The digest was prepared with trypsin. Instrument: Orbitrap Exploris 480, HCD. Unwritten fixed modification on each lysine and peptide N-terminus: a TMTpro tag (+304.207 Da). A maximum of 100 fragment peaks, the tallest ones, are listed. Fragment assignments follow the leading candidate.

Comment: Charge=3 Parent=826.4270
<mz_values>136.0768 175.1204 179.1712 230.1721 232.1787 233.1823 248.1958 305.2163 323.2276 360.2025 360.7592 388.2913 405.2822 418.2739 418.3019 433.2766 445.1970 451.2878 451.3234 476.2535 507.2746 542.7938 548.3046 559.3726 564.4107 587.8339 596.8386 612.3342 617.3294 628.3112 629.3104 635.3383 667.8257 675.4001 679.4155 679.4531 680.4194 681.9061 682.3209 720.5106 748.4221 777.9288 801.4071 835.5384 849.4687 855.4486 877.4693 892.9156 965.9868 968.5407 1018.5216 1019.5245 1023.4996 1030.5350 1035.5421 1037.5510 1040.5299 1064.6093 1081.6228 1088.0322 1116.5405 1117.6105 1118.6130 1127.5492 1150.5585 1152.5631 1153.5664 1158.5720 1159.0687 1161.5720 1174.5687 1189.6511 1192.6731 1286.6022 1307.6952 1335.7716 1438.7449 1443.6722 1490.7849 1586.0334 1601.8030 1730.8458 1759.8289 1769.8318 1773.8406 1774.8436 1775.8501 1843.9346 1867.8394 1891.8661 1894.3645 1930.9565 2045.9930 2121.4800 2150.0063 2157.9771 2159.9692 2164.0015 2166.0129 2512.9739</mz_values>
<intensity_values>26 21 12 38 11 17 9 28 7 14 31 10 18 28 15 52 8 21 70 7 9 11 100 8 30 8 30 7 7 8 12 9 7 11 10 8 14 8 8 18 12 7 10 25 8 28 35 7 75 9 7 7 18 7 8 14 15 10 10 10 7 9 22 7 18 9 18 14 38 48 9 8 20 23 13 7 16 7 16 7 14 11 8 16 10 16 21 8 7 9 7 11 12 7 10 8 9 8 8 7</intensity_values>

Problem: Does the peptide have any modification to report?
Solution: None to report.

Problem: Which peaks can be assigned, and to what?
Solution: y1 at 451.3234, y2 at 564.4107, y3 at 720.5106, y3++ at 360.7592, y4 at 835.5384, y4++ at 418.2739, y6 at 1064.6093, y7 at 1192.6731, y7++ at 596.8386, y8 at 1307.6952, y9 at 1438.7449, y10 at 1601.8030, y10++ at 801.4071, y11 at 1730.8458, y12 at 1843.9346, y13 at 1930.9565, y13++ at 965.9868, b1 at 433.2766, y7-H2O++ at 587.8339, b3-NH3 at 617.3294, b7-NH3 at 1153.5664, a1 at 405.2822, immonium Y at 136.0768, tag ion at 305.2163

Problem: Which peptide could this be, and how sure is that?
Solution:
#1 QNSLEYMDQNDDRLK - 90%

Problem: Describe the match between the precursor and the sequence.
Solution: From the calculated m/z, 826.4244, an error of +3.2 ppm follows.

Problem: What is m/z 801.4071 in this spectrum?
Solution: That peak, m/z 801.4071, is y10++: the last 10 residues (YMDQNDDRLK), charge 2+.

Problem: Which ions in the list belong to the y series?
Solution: y1, y2, y3, y4, y6, y7, y8, y9, y10, y11, y12 and y13.